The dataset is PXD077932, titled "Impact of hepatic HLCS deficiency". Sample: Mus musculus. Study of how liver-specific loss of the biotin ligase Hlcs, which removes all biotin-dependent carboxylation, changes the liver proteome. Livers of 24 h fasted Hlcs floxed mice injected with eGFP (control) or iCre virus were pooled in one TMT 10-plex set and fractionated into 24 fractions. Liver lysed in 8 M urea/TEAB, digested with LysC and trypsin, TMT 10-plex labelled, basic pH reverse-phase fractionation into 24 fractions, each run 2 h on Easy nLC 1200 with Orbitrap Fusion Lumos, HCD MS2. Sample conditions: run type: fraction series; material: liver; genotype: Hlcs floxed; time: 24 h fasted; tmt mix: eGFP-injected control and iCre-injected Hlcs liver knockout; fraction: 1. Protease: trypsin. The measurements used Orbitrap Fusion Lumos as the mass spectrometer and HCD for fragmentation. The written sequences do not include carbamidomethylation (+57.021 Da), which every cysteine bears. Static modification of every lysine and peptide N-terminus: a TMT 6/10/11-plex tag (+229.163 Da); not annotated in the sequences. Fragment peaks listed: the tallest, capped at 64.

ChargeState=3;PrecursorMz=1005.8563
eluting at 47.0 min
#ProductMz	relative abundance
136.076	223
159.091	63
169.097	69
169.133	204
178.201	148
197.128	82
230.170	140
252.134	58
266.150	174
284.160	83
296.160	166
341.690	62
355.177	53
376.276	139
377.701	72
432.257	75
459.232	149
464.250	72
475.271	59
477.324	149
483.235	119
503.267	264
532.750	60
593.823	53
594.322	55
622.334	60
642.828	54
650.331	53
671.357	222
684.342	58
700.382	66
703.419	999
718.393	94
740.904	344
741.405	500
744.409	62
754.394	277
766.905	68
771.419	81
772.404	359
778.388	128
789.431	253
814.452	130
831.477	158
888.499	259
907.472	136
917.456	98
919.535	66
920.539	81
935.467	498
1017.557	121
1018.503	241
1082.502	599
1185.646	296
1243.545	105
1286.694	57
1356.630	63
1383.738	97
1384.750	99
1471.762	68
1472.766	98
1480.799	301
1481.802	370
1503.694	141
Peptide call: GSEPATYM(ox)PVSVAPPTPAWQPETK
ID confidence: very strong
Other candidates: -
Modifications: oxidation on M8
Chemical formula: C131[13C]8H213N29[15N]2O41S
Precursor mass error: +0.2 ppm
Explained intensity: 78%
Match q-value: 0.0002
From protein: La-related protein 1 (Larp1, Q6ZQ58)
Residues: 263-286
Taxon: Mus musculus
Order not shown by the fragments: G1-E3, P4-A5, P9-A13, P17-A18, P21-E22
Fragment assignments:
  136.076 Y immonium
  159.091 W immonium
  169.097 internal PA
  169.133 internal PV-CO
  197.128 internal PV
  230.170 tag ion
  266.150 internal APP
  284.160 internal PVS
  296.160 internal PPT
  355.177 internal PAW
  376.276 y1
  464.250 internal PPTPA
  475.271 a3
  477.324 y2
  483.235 internal PAWQ
  503.267 b3
  650.331 internal PPTPAW
  671.357 b5
  703.419 y4
  740.904 y11(2+)
  741.405 y11(2+) iso1
  744.409 a6
  754.394 b6-H2O
  772.404 b6
  814.452 y5-NH3
  831.477 y5
  907.472 a7
  917.456 b7-H2O
  935.467 b7
  1017.557 y6
  1018.503 b8-CH4SO
  1082.502 b8
  1185.646 y8
  1286.694 y9
  1383.738 y10
  1384.750 y10 iso1
  1471.762 b13-CH4SO
  1472.766 b13-CH4SO iso1
  1480.799 y11
  1481.802 y11 iso1